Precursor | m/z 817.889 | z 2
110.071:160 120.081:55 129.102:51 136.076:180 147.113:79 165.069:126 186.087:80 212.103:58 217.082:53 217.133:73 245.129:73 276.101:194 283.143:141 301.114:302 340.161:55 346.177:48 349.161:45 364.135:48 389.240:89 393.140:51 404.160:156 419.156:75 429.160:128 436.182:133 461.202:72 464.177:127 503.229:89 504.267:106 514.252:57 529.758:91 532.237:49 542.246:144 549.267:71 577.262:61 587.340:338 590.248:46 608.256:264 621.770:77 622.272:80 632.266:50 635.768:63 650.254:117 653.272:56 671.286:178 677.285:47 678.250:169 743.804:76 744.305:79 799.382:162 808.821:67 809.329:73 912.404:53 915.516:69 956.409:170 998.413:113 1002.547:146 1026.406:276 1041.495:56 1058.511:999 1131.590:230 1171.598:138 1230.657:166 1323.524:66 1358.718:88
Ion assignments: 129.102 y1-H2O; 136.076 imm Y; 147.113 y1; 186.087 b2; 301.114 b3; 340.161 int PNQ; 393.140 int NDY; 436.182 a4; 464.177 b4; 529.758 y9^2+; 549.267 a5; 577.262 b5; 1058.511 y9; 1171.598 y10
Proposed sequence: ANDYLPNQEQSLDK (prob. 0.90)
Mods: none
Formula: C69H107N19O27
Calculated mass: 1633.7584 Da
Share of listed intensity explained: 31%
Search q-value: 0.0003
Precursor neutral mass: 1633.763 Da
Residues whose order the peaks leave open: A1-N2, P6-D13

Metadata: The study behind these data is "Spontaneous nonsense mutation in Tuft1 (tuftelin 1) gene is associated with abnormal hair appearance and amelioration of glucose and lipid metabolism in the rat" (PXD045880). The sample derives from Rattus norvegicus. Sample conditions: strain: BXH6 recombinant inbred; material: liver; genotype: wild type. The proteins were cleaved with trypsin. MS/MS on Orbitrap Exploris 480, fragmentation by HCD.